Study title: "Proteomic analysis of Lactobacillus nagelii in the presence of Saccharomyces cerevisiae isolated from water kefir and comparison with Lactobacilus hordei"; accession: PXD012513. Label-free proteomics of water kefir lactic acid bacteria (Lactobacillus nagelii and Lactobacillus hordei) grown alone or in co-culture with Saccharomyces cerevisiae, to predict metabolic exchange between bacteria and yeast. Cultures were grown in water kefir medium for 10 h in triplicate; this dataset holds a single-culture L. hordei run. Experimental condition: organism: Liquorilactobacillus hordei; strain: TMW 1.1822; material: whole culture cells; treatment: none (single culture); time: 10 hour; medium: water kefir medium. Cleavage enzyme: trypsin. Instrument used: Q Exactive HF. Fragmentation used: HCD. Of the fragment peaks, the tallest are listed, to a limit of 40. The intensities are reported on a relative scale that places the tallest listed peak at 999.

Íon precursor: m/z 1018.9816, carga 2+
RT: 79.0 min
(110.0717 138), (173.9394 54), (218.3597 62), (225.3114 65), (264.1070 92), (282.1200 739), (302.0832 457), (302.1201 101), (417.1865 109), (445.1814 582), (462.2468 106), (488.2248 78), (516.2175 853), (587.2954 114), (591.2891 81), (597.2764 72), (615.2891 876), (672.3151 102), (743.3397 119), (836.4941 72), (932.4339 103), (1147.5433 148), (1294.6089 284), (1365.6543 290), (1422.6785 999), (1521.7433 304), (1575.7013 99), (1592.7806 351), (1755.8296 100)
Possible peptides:
1. SGHYAVGAFNTNNLEWTR: near certain, 99%
Modifications: none | Molecular formula: C90H129N27O28 | Mass error: -0.7 ppm | Order not fixed by the main ion series: S1-H3, N10-L14, W16-R18
Fragment ions:
| m/z | ion |
|---|---|
| 462.2468 | y3 |
| 591.2891 | y4 |
| 1147.5433 | y9 |
| 1294.6089 | y10 |
| 1365.6543 | y11 |
| 1422.6785 | y12 |
| 1521.7433 | y13 |
| 1592.7806 | y14 |
| 1755.8296 | y15 |
| 282.1200 | b3 |
| 445.1814 | b4 |
| 516.2175 | b5 |
| 615.2891 | b6 |
| 672.3151 | b7 |
| 743.3397 | b8 |
| 1575.7013 | b15 |
| 264.1070 | b3-H2O |
| 597.2764 | b6-H2O |
| 417.1865 | a4 |
| 488.2248 | a5 |
| 587.2954 | a6 |
| 110.0717 | imm H |